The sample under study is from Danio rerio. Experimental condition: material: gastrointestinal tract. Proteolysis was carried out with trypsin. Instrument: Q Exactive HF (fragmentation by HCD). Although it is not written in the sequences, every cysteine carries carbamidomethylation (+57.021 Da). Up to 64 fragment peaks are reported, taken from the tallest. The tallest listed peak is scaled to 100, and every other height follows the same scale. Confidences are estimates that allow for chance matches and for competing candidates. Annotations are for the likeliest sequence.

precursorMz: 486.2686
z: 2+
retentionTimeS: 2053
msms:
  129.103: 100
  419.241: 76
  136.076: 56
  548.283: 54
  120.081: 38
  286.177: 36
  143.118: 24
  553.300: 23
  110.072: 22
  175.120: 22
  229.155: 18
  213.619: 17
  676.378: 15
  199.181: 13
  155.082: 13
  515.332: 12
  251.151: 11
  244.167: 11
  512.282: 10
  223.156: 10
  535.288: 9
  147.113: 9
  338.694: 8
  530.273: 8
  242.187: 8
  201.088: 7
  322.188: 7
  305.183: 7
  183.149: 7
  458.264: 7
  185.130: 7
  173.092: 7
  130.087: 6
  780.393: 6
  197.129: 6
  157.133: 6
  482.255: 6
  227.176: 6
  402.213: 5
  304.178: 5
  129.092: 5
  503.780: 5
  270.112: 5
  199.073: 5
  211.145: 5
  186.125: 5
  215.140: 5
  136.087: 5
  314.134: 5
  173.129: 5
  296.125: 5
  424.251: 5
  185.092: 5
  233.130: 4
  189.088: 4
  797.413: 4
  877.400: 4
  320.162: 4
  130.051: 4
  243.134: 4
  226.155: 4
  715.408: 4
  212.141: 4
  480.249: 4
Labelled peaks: y1+ +R at 175.120; y2+ +F at 322.188; y3+ +P at 419.241; y4+ +E at 548.283; y5+ +K at 676.378; y5++ at 338.694; b4+ at 424.251; b5+ +E at 553.300; b7+ +PF at 797.413; y2-H2O+ at 304.178; y3-NH3+ at 402.213; y4-H2O+ at 530.273; b5-H2O+ at 535.288; b7-NH3+ at 780.393; a2+ at 155.082; Imm-F at 120.081
Proposed peptide: (-17.03)-QALKEPFR, near certain
Elemental formula: C45H70N12O12; Monoisotopic mass: 970.5236 Da; Error: -1.0 ppm; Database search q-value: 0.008; Source protein: Ependymin (epdl2, F1R8R9); Residues: 96-103; Taxon: Danio rerio; Observed mass: 970.523 Da